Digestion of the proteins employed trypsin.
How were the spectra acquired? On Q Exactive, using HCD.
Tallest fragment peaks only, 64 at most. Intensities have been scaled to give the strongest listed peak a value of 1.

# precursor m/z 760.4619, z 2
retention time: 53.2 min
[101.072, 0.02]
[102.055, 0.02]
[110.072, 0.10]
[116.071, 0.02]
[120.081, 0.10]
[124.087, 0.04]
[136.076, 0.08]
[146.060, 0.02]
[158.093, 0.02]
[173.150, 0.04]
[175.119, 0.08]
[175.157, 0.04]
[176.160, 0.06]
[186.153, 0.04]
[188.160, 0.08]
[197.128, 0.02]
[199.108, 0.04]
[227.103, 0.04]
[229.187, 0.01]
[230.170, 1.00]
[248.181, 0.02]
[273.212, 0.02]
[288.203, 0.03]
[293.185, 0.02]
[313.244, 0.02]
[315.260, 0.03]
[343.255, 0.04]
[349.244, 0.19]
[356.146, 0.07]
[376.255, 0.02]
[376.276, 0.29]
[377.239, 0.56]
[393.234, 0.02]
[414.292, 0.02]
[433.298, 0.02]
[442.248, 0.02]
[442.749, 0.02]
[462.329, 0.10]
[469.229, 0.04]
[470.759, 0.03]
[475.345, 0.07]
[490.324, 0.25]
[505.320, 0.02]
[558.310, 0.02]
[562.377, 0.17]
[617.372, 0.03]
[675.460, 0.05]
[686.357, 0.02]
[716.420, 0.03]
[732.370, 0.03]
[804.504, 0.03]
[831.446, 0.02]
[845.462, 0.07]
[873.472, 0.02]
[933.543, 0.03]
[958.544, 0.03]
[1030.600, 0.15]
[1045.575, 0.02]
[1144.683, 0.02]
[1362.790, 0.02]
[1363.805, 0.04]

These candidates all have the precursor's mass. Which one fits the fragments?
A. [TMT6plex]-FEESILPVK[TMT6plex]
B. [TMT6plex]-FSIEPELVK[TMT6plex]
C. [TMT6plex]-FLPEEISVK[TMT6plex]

Select C ([TMT6plex]-FLPEEISVK[TMT6plex]). b and y ions matched to peaks: 4 for A, 4 for B and 13 for C.

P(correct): 0.99
Fragment matches: 230.170 (tag ion), 377.239 (b1), 376.276 (y1), 490.324 (b2), 349.244 (a1), 562.377 (y3), 1030.600 (y7), 462.329 (a2), 120.081 (immonium F), 356.146 (internal PEE), 475.345 (y2), 845.462 (b5), 675.460 (y4), 227.103 (internal PE), 469.229 (internal LPEE), 199.108 (internal PE-CO), 804.504 (y5), 958.544 (b6), 716.420 (b4), 933.543 (y6), 102.055 (immonium E), 1045.575 (b7)